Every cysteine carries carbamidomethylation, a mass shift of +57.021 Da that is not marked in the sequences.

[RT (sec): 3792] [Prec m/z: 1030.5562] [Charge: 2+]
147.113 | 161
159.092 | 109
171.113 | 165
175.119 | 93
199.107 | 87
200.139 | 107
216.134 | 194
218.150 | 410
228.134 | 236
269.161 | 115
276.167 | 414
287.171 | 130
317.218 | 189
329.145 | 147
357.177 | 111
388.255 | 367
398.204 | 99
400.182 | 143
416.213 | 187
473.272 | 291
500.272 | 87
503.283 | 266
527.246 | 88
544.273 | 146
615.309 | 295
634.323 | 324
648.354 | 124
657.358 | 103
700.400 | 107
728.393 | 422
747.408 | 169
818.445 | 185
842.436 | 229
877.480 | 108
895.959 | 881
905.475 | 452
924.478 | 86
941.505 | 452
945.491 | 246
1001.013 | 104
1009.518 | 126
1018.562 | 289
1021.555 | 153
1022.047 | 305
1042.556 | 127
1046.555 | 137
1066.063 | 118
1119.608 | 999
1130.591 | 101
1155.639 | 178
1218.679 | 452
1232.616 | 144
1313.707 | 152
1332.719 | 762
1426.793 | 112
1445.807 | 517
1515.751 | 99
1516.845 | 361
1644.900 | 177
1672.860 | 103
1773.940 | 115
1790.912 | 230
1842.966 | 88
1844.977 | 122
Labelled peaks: 147.113 is y1 | 171.113 is int(AV) | 199.107 is b2-NH3 | 200.139 is y2-H2O | 216.134 is b2 | 218.150 is y2 | 228.134 is int(LN) | 269.161 is b3-H2O | 287.171 is b3 | 317.218 is y3 | 329.145 is int(AEQ) | 357.177 is int(DAVA) | 388.255 is y4 | 398.204 is b4-H2O | 400.182 is int(AEQA) | 416.213 is b4 | 503.283 is y5 | 527.246 is b5-NH3 | 544.273 is b5 | 615.309 is b6 | 634.323 is y6 | 648.354 is b13-H2O^2+ | 657.358 is b13^2+ | 700.400 is a7 | 728.393 is b7 | 747.408 is y7 | 818.445 is y8 | 842.436 is b8 | 905.475 is y9 | 924.478 is b9-NH3 | 941.505 is b9 | 1018.562 is y10 | 1021.555 is parent-H2O^2+ | 1022.047 is parent-NH3^2+ | 1042.556 is b10 | 1119.608 is y11 | 1155.639 is b11 | 1218.679 is y12 | 1313.707 is b13 | 1332.719 is y13 | 1426.793 is b14 | 1445.807 is y14 | 1516.845 is y15 | 1644.900 is y16 | 1672.860 is b16 | 1773.940 is y17 | 1842.966 is b18 | 1844.977 is y18
Peptide matches:
1) SKAEQALNVTLSAIMDAVAK (very high)
Modified residues: none
Share of listed intensity explained: 77%
Bond coverage: 18 of 19
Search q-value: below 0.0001
Precursor neutral mass: 2059.098 Da

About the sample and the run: The origin of the sample is Cupriavidus necator H16. Experimental condition: strain: H16 (DSM 428); genome: GCA_000009285.2; material: whole cells; setting: chemostat steady state; medium: minimal medium, ammonium limitation (fructose carbon source); dilution rate: 0.20 per hour. The protein sample was treated with trypsin for digestion. Setup: Q Exactive HF, HCD.